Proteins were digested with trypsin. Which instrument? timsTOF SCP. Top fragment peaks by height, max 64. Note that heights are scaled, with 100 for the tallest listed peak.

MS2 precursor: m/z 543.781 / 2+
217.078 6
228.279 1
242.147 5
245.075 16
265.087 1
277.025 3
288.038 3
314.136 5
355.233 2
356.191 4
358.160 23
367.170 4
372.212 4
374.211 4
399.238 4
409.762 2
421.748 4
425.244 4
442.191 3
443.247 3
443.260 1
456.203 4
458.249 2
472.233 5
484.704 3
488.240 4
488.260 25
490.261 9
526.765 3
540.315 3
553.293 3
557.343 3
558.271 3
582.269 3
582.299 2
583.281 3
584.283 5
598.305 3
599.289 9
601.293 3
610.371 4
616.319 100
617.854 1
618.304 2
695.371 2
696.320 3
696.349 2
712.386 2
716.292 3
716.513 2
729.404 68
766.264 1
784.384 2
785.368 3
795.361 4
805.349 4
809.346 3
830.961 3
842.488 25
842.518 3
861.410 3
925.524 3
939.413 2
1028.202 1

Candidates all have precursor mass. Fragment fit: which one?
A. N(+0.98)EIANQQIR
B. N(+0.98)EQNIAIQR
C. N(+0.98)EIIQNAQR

Option C.

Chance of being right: 98%
Peak annotations:
245.075 → b2
355.233 → int(IIQ)
358.160 → b3
374.211 → y3
421.748 → y7^2
488.260 → y4
599.289 → y5-17
616.319 → y5
696.320 → b6-17
712.386 → y6-17
729.404 → y6
784.384 → b7
842.488 → y7